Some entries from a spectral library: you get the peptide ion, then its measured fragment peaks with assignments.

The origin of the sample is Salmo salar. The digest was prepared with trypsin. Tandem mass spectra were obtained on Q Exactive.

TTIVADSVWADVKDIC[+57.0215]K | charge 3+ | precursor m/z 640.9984
mz=159.092 int=26 label=imm W
mz=175.107 int=35 label=a2
mz=185.092 int=27 label=b2-H2O
mz=187.144 int=100 label=TI-CO internal
mz=203.102 int=32 label=b2
mz=213.159 int=19 label=IV internal
mz=215.139 int=32 label=TI internal
mz=233.128 int=24
mz=256.093 int=19
mz=261.123 int=17
mz=284.124 int=12
mz=286.140 int=12 label=VAD internal
mz=298.176 int=40 label=b3-H2O
mz=307.143 int=29 label=y2
mz=327.166 int=12
mz=332.160 int=11
mz=355.160 int=31
mz=373.170 int=12 label=VADS internal
mz=420.225 int=15 label=y3
mz=425.220 int=3
mz=426.231 int=6
mz=444.233 int=7
mz=454.228 int=8
mz=458.223 int=5 label=DVKD internal
mz=461.204 int=5
mz=472.229 int=9
mz=517.245 int=7 label=y4-H2O
mz=529.262 int=7
mz=535.255 int=22 label=y4
mz=541.342 int=5
mz=559.258 int=8
mz=567.785 int=21 label=y9(2+)
mz=571.304 int=3
mz=590.243 int=2
mz=651.805 int=7
mz=660.836 int=9 label=y11(2+)
mz=663.351 int=25 label=y5
mz=715.334 int=9
mz=753.865 int=9 label=y13(2+)
mz=754.367 int=12 label=y13(2+) iso1
mz=762.420 int=28 label=y6
mz=782.362 int=22
mz=828.420 int=11
mz=844.430 int=9
mz=859.943 int=3 label=y15(2+)
mz=877.444 int=30 label=y7
mz=941.579 int=5
mz=948.480 int=52 label=y8
mz=973.479 int=11
mz=981.480 int=7
mz=989.458 int=2
mz=1017.512 int=3
mz=1077.546 int=2
mz=1087.500 int=2
mz=1102.519 int=6
mz=1110.516 int=2
mz=1116.559 int=2 label=y9-H2O
mz=1134.561 int=63 label=y9
mz=1213.571 int=2
mz=1231.570 int=8
mz=1233.636 int=9 label=y10
mz=1280.144 int=2
mz=1302.596 int=11
mz=1320.665 int=6 label=y11
mz=1435.695 int=3 label=y12
mz=1465.678 int=7
mz=1506.705 int=2
mz=1507.719 int=3
Posterior probability: 99%

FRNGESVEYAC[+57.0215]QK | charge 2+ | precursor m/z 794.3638
mz=175.119 int=18
mz=178.065 int=7
mz=187.144 int=16
mz=205.097 int=6
mz=257.160 int=16 label=y2-H2O
mz=258.144 int=34 label=y2-NH3
mz=275.171 int=15 label=y2
mz=289.096 int=9
mz=304.163 int=7
mz=320.123 int=7
mz=360.133 int=4 label=AC[+57.0215]Q internal
mz=400.162 int=4
mz=417.244 int=8
mz=435.201 int=25 label=y3
mz=438.270 int=6
mz=493.735 int=6
mz=506.239 int=18 label=y4
mz=522.239 int=16
mz=554.305 int=75
mz=586.773 int=6
mz=595.776 int=68
mz=604.283 int=19 label=b5
mz=669.320 int=27
mz=762.388 int=14 label=a7
mz=770.378 int=21
mz=786.354 int=9
mz=790.379 int=15 label=b7
mz=798.338 int=6 label=y6
mz=817.409 int=7
mz=871.427 int=29
mz=891.423 int=9 label=a8
mz=919.422 int=88 label=b8
mz=946.449 int=8
mz=986.462 int=8
mz=1017.439 int=6
mz=1043.475 int=14
mz=1054.485 int=7
mz=1061.475 int=25
mz=1082.485 int=25 label=b9
mz=1125.527 int=47 label=a10
mz=1153.521 int=47 label=b10
mz=1162.532 int=18
mz=1172.513 int=6
mz=1190.541 int=100
mz=1222.543 int=17
mz=1285.555 int=29 label=a11
mz=1313.555 int=16 label=b11
mz=1413.617 int=16 label=a12
mz=1441.613 int=7 label=b12
Posterior probability: 99%